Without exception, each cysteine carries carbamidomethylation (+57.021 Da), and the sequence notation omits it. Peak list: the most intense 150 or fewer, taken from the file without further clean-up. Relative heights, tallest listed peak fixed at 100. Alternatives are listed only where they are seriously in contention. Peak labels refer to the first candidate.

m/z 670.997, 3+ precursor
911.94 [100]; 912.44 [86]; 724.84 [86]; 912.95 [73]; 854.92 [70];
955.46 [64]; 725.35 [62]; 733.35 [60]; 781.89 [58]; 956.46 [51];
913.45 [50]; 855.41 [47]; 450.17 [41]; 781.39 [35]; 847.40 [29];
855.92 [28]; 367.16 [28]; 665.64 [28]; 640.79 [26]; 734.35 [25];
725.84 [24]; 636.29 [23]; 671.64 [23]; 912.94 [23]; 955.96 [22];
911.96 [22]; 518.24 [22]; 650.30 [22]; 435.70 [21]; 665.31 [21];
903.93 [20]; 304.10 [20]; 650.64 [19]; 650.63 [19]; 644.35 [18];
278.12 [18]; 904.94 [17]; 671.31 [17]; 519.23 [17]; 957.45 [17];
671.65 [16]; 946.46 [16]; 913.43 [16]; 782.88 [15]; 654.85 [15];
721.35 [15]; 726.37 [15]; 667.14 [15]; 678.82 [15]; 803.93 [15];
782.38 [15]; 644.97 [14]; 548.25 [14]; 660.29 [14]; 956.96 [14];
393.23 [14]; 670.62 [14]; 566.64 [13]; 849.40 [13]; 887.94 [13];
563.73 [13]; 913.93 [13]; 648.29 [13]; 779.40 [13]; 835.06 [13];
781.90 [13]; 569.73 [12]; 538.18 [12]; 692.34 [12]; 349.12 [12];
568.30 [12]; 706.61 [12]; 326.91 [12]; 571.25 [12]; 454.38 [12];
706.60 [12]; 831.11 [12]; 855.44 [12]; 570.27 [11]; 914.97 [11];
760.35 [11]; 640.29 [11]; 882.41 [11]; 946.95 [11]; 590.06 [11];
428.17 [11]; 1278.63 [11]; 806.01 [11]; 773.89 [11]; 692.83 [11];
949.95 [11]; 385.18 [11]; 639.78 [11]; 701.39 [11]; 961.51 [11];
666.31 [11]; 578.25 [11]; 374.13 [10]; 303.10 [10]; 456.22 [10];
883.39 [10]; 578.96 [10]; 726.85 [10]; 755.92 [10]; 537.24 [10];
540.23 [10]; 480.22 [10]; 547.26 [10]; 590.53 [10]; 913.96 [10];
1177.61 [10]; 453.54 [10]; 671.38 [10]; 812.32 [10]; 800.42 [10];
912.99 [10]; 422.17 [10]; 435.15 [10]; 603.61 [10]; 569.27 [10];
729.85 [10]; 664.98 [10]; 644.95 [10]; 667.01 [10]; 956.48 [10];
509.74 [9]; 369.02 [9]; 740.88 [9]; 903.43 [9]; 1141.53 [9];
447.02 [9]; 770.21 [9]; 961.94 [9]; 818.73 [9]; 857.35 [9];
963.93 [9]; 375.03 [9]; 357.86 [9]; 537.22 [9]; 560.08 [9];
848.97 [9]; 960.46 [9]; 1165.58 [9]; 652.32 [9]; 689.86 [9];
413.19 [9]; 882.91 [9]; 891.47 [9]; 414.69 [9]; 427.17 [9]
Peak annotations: 278.12: y2, 303.10: b3, 435.70: b8++, 450.17: b4, 537.24: y4, 571.25: y9++, 636.29: y5, 639.78: y10++ or b11++, 724.84: y12++, 733.35: y6 or b7, 781.89: y13++, 847.40: y7, 854.92: y14++, 911.94: y15++, 955.46: y16++, 1141.53: y9, 1278.63: y10 or b11
Call: TSNFLGLHFFNPVQMMK
Match confidence: near certain, 99%
Also possible: none found
PTMs: none | Elemental formula: C93H139N23O23S2 | Calculated monoisotopic mass: 2009.9856 Da | Explained intensity: 24% | Bond coverage: 10 of 16 | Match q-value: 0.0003 | Source protein: 3-hydroxyacyl-CoA dehydrogenase (Q84T13) | Stretches of unproven order: G6-H8, N11-P12, Q14-M15, M16-K17

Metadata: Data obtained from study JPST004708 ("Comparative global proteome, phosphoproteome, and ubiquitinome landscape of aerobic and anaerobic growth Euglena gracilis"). The sample under study is from Euglena gracilis. Recorded for this sample: strain: NIES-48; material: cells; treatment: anaerobic (sealed, dark, no shaking, 2 days); medium: nitrogen-free modified Cramer-Myers medium pH 3.5; extract: K-epsilon-GG ubiquitin remnant peptide enrichment; method: timsTOF HT, 60 min gradient, DDA. Digestion was done with trypsin. Fragments were measured at unit resolution, so match them within 0.5 m/z.